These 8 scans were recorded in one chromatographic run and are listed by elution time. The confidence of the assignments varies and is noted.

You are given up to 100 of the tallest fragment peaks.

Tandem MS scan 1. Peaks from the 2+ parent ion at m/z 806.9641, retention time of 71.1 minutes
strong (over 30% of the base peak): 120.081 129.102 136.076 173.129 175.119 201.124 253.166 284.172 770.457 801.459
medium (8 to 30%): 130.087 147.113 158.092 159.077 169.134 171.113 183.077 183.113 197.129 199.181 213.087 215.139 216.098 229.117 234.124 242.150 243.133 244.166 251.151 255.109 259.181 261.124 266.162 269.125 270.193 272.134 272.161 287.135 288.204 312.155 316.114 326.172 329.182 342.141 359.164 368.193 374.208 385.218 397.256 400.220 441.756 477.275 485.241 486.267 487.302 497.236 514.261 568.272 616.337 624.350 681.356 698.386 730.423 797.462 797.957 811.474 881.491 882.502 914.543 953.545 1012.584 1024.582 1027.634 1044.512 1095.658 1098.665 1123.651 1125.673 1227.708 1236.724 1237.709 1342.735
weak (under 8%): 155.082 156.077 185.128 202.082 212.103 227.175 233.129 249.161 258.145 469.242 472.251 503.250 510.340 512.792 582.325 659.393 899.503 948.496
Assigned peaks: 175.119 is y1; 253.166 is b2-NH3; 801.459 is y8; 914.543 is y9; 1342.735 is y13; 797.957 is precursor-NH3++; 1098.665 is y11; 1024.582 is b10; 385.218 is b3; 568.272 is b5-NH3; 514.261 is b4; 730.423 is y7; 270.193 is b2; 1027.634 is y10; 1123.651 is b11; 158.092 is y1-NH3; 797.462 is precursor-H2O++; 441.756 is b8++; 359.164 is y3-NH3; 882.502 is b8; 272.134 is y2-NH3; 368.193 is b3-NH3; 477.275 is b9++; 698.386 is b6; 316.114 is int DEA; 1227.708 is y12; 953.545 is b9; 1236.724 is b12; 681.356 is b6-NH3; 1095.658 is a11; 486.267 is a4; 811.474 is b7; 497.236 is b4-NH3; 242.150 is int AAV; 472.251 is y4-NH3; 512.792 is b10++
Top hit: IRDEALIAAAVLSNR via the M+1 peak [firm, 99%]
Bond coverage: 12 of 14; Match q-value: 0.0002

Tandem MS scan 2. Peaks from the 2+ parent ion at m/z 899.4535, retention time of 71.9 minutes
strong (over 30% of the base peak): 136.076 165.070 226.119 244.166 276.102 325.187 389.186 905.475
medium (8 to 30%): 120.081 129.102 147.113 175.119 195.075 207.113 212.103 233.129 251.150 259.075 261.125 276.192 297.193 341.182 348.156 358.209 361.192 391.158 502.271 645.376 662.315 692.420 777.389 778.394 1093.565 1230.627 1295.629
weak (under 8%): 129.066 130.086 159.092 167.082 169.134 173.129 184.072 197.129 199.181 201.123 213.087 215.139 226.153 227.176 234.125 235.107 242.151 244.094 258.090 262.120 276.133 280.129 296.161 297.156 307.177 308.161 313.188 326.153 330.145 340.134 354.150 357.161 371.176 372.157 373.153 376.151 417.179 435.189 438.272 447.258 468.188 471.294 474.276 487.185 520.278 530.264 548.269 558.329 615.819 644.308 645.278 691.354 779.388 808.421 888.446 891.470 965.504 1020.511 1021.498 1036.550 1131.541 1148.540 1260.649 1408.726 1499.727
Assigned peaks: 389.186 is b3; 276.102 is b2; 905.475 is y8; 325.187 is b3-CH4SO; 244.166 is y2; 136.076 is imm(Y); 129.102 is y1-H2O; 259.075 is b2-NH3; 212.103 is b2-CH4SO; 120.081 is imm(F); 358.209 is y3; 147.113 is y1; 662.315 is int PYSSLN; 341.182 is y3-NH3; 348.156 is int PYS; 1295.629 is y11; 502.271 is b4; 361.192 is a3; 261.125 is int PY; 233.129 is int PY-CO; 1020.511 is y9; 1408.726 is y12; 558.329 is y5; 130.086 is y1-NH3; 244.094 is int QD; 201.123 is int SL; 371.176 is b3-H2O; 258.090 is b2-H2O; 372.157 is b3-NH3; 199.181 is int II-CO; 888.446 is y8-NH3; 276.133 is int FQ; 1131.541 is y10-NH3; 330.145 is int PYS-H2O; 213.087 is int DP; 435.189 is int PYSS; 227.176 is int II; 474.276 is a4; 471.294 is y4; 376.151 is int DPY; 548.269 is int PYSSL; 808.421 is y7; 438.272 is b4-CH4SO; 242.151 is int QI; 173.129 is int SL-CO
Top hit: M[Oxidation]QIIFQDPYSSLNPK via the M+1 peak [firm, 99%]
Bond coverage: 11 of 14; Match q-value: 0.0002

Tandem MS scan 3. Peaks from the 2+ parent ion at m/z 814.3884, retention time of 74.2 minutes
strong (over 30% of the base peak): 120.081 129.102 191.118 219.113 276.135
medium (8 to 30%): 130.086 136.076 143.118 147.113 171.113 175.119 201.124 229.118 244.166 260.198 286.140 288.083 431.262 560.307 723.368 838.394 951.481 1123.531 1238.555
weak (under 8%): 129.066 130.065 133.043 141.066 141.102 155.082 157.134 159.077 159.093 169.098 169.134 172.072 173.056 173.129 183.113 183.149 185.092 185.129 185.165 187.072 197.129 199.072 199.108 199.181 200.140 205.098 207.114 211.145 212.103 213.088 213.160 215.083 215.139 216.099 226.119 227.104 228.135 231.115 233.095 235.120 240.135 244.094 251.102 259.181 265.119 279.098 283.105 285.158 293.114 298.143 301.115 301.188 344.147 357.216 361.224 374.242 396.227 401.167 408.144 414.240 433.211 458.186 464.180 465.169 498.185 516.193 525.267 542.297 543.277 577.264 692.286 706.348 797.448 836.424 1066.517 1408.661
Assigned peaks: 120.081 is imm(F); 191.118 is a2; 276.135 is b3; 219.113 is b2; 129.102 is y1-H2O; 431.262 is y4; 143.118 is int GL-CO; 136.076 is imm(Y); 147.113 is y1; 723.368 is y6; 171.113 is int GL; 560.307 is y5; 838.394 is y7; 130.086 is y1-NH3; 1238.555 is y11; 201.124 is int LD-CO; 288.083 is int DGD; 286.140 is int GLD; 951.481 is y8; 260.198 is y2; 1123.531 is y10; 229.118 is int LD; 200.140 is int NL-CO; 205.098 is int FG; 374.242 is y3; 301.115 is int EGN; 228.135 is int NL; 401.167 is int LDGD; 293.114 is int YE; 172.072 is int GN; 357.216 is y3-NH3; 414.240 is y4-NH3; 279.098 is int DY; 173.056 is int DG; 251.102 is int DY-CO; 542.297 is y5-H2O; 543.277 is y5-NH3; 344.147 is int DLD; 285.158 is int GNL; 1408.661 is y13; 283.105 is int EGN-H2O; 1066.517 is y9; 433.211 is int FGLD; 464.180 is int YEGN; 187.072 is int EG; 159.077 is int EG-CO; 265.119 is int YE-CO; 408.144 is int DYE; 706.348 is y6-NH3
Top hit: AFGLDGDLDYEGNLK via the M+1 peak [firm, 99%]
Bond coverage: 13 of 14; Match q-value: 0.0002

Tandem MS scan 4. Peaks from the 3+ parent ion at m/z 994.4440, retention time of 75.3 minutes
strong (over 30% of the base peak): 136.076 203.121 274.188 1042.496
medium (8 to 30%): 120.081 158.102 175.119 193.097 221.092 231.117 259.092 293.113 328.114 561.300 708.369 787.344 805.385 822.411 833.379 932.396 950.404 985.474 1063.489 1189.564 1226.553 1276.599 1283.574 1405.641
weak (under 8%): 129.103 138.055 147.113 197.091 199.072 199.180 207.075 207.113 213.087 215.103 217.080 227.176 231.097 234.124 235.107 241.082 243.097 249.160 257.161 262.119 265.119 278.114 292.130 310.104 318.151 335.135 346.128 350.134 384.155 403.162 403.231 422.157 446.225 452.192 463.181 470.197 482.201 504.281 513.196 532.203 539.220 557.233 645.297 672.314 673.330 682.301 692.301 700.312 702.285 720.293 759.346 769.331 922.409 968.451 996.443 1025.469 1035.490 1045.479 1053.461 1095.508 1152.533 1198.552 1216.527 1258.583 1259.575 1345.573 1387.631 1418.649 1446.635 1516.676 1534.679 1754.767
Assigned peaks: 136.076 is imm(Y); 1042.496 is y9; 203.121 is a2; 274.188 is y2; 120.081 is imm(F); 822.411 is y7; 175.119 is y1; 561.300 is y5; 193.097 is int YG-CO; 1189.564 is y10; 1276.599 is y11; 985.474 is y8; 708.369 is y6; 1063.489 is b10; 221.092 is int YG; 1283.574 is b12; 950.404 is b9; 787.344 is b8; 1226.553 is b11; 932.396 is b9-H2O; 231.117 is b2; 1405.641 is y12; 293.113 is int YE; 259.092 is int EE; 805.385 is y7-NH3; 328.114 is int EES-H2O; 207.113 is int SF-CO; 241.082 is int EE-H2O; 504.281 is y4; 403.231 is y3; 700.312 is b7; 1025.469 is y9-NH3; 1534.679 is y13; 1035.490 is a10; 1446.635 is b13; 350.134 is int GYE; 769.331 is b8-H2O; 265.119 is int YE-CO; 672.314 is a7; 199.072 is int ES-H2O; 257.161 is y2-NH3; 922.409 is a9; 278.114 is int YN; 235.107 is int SF; 346.128 is int EES; 968.451 is y8-NH3; 384.155 is int YGY; 513.196 is int YGYE; 292.130 is int SFG; 682.301 is b7-H2O; 335.135 is int GYN; 1045.479 is b10-H2O; 1198.552 is a11; 231.097 is int TE; 422.157 is int YEE; 1418.649 is a13; 1387.631 is y12-H2O; 1259.575 is y11-NH3; 1258.583 is y11-H2O; 262.119 is int NF; 1516.676 is y13-H2O; 234.124 is int NF-CO; 482.201 is int FGYN; 213.087 is int TE-H2O; 1754.767 is y15; 217.080 is int ES; 759.346 is a8; 318.151 is b3
Top hit: MVSTGSHSYLYGYEESFGYNFGTEVR via the M+1 peak [firm, 99%]
Bond coverage: 21 of 25; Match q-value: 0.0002

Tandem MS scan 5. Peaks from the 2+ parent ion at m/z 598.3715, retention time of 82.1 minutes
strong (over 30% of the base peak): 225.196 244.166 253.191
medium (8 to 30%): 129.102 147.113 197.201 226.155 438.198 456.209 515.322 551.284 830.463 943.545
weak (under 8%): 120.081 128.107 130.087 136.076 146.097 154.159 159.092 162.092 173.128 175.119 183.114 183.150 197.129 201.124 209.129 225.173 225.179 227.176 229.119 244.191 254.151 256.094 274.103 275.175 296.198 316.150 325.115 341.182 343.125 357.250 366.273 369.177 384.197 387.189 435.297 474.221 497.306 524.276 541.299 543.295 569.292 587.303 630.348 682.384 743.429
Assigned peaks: 225.196 is a2; 253.191 is b2; 244.166 is y2; 129.102 is y1-H2O; 147.113 is y1; 226.155 is y2-H2O; 830.463 is y8; 515.322 is y5; 943.545 is y9; 201.124 is int IS; 357.250 is y3; 256.094 is int DGT-H2O; 630.348 is y6; 130.087 is y1-NH3; 274.103 is int DGT; 173.128 is int IS-CO; 435.297 is b4-H2O; 387.189 is int IDGT; 497.306 is y5-H2O; 366.273 is b3; 316.150 is int SID; 183.114 is int IS-H2O; 743.429 is y7; 229.119 is int ID; 227.176 is int LI
Top hit: [Delta:H(2)C(2)]-ILISIDGTLPK [good, 90%]
Bond coverage: 8 of 10; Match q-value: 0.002

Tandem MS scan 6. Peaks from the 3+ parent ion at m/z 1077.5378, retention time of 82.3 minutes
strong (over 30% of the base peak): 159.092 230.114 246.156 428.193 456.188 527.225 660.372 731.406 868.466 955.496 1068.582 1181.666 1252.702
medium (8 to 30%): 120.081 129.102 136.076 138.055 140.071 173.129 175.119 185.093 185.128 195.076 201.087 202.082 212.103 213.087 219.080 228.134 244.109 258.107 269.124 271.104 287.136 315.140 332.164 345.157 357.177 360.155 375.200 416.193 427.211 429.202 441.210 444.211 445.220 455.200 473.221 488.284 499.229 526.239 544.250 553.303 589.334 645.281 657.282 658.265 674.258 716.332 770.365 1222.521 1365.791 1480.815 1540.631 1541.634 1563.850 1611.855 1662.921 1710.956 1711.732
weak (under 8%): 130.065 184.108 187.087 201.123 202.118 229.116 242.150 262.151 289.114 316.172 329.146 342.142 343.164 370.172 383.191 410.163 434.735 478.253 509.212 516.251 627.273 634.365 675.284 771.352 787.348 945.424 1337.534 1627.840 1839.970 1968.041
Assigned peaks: 955.496 is y9; 1068.582 is y10; 527.225 is b5-NH3; 1252.702 is y12; 1181.666 is y11; 456.188 is b4-NH3; 731.406 is y7; 246.156 is y2; 868.466 is y8; 159.092 is imm(W); 230.114 is b2; 660.372 is y6; 1365.791 is y13; 175.119 is y1; 1480.815 is y14; 258.107 is int QE; 357.177 is int VQE; 589.334 is y5; 1563.850 is y15-CH4SO; 213.087 is b2-NH3; 244.109 is int GW; 287.136 is b3; 375.200 is y3; 212.103 is b2-H2O; 416.193 is int TGWA; 345.157 is int TGW; 228.134 is int VQ; 173.129 is int IS-CO; 526.239 is b5-H2O; 360.155 is int ASNS; 488.284 is y4; 658.265 is b6-NH3; 185.128 is int LA; 544.250 is b5; 269.124 is b3-H2O; 202.082 is int SN; 271.104 is int SNS-H2O; 455.200 is b4-H2O; 770.365 is b7-H2O; 201.087 is int EA; 657.282 is b6-H2O; 444.211 is int SVQE; 1662.921 is y16-CH4SO; 201.123 is int IS; 1627.840 is y15; 289.114 is int SNS; 771.352 is b7-NH3; 202.118 is a2; 316.172 is int AML; 478.253 is y9++; 434.735 is y8++
Top hit: QTGWAMLASNSVQEVM[Oxidation]DLAIISHAATLEAR via the M+1 peak [good, 85%] / QTGWAM[Oxidation]LASNSVQEVMDLAIISHAATLEAR via the M+1 peak [speculative, 10%]
Bond coverage: 18 of 29

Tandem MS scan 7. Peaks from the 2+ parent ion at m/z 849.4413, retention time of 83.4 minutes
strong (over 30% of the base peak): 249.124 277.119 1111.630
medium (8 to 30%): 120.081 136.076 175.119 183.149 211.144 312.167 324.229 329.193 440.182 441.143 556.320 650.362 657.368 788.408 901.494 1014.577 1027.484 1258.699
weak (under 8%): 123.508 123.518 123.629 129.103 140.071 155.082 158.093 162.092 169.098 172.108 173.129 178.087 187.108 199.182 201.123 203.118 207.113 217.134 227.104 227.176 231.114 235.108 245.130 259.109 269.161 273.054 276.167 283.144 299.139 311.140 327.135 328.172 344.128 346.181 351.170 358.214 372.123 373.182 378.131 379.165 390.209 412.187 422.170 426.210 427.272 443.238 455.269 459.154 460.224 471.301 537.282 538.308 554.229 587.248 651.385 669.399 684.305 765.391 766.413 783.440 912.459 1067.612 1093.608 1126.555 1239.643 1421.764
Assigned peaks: 277.119 is b2; 249.124 is a2; 1111.630 is y10; 136.076 is imm(Y); 901.494 is y8; 788.408 is y7; 211.144 is int PI; 440.182 is b3; 183.149 is int PI-CO; 1258.699 is y11; 329.193 is y3; 657.368 is y6; 175.119 is y1; 312.167 is y3-NH3; 556.320 is y5; 324.229 is int PII; 1014.577 is y9; 120.081 is imm(F); 443.238 is y4; 1421.764 is y12; 259.109 is b2-H2O; 245.130 is int FP; 426.210 is y4-NH3; 217.134 is int FP-CO; 299.139 is int YY-CO; 283.144 is int YF-CO; 358.214 is int FPI; 327.135 is int YY; 455.269 is int PIIM; 587.248 is b4; 422.170 is b3-H2O; 412.187 is a3; 460.224 is int MTLN; 158.093 is y1-NH3; 684.305 is b5; 328.172 is int IMT-H2O; 227.176 is int II; 199.182 is int II-CO; 346.181 is int IMT; 669.399 is int PIIMTL; 311.140 is int YF; 155.082 is int PG
Top hit: [Acetyl]-AYYFPIIMTLNPGR [fair, 80%]

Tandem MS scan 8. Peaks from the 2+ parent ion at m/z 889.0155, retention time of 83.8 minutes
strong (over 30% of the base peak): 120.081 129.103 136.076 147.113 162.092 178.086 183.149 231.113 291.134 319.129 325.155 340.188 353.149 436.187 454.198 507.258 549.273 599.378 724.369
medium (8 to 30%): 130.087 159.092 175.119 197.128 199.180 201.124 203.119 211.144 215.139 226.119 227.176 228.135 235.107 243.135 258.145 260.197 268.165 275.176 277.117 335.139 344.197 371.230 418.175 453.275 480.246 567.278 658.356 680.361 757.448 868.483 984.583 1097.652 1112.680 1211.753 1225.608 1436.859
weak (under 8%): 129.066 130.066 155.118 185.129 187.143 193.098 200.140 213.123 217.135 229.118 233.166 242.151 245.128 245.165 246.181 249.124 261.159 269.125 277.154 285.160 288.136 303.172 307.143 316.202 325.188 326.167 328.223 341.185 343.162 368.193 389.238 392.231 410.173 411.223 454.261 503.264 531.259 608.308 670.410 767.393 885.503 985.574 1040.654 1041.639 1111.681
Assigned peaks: 436.187 is b3-H2O; 120.081 is imm(F); 599.378 is y5; 454.198 is b3; 136.076 is imm(Y); 549.273 is b4-H2O; 325.155 is a2; 340.188 is int PLE; 183.149 is int PL-CO; 353.149 is b2; 147.113 is y1; 129.103 is y1-H2O; 231.113 is int FT-H2O; 178.086 is a1; 211.144 is int PL; 228.135 is int VQ; 260.197 is y2; 567.278 is b4; 680.361 is b5; 130.087 is y1-NH3; 757.448 is y7; 227.176 is int LL; 984.583 is y9; 371.230 is y3-H2O; 199.180 is int LL-CO; 215.139 is int TL; 868.483 is y8-NH3; 1097.652 is y10; 197.128 is int TL-H2O; 335.139 is b2-H2O; 243.135 is int LE; 885.503 is y8; 411.223 is int APLE; 187.143 is int TL-CO; 328.223 is int TLL; 389.238 is y3; 670.410 is y6; 200.140 is int VQ-CO; 249.124 is int FT
Top hit: [Acetyl]-YFTLLIVQSAPLEIK [good, 90%]
Bond coverage: 12 of 14; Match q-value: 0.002

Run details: Sampled organism(s): Treponema denticola ATCC 35405. SDS-PAGE for 6 min, in-gel trypsin digestion, Orbitrap (Q Exactive) LC-MS/MS, label-free quantification with MaxQuant. Experimental condition: strain: ATCC 35405. Cleavage enzyme: trypsin. Note that the data were acquired on Q Exactive with HCD fragmentation.